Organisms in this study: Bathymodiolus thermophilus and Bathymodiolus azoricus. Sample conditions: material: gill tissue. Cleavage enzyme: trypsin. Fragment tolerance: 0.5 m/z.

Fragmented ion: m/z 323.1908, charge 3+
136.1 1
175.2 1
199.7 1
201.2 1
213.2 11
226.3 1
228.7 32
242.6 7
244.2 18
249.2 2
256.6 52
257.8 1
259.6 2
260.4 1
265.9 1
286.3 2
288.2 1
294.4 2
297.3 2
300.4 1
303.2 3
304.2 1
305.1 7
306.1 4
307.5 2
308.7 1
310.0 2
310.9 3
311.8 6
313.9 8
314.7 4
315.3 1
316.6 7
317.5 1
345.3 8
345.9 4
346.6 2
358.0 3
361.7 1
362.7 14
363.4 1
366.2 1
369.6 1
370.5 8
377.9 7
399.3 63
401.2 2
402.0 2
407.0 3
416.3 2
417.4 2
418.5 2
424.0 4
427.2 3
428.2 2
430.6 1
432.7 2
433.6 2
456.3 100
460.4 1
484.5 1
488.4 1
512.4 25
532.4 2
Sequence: REILPDPK - strong
Modified residues: none
Formula: C43H74N12O13
Monoisotopic mass: 966.5498 Da
Bonds covered: 3 of 7
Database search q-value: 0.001
Neutral mass: 966.551 Da
Assigned peaks: 228.7 = y4 2+, 244.2 = y2, 256.6 = b4 2+, 362.7 = b6 2+, 399.3 = b3, 456.3 = y4, 512.4 = b4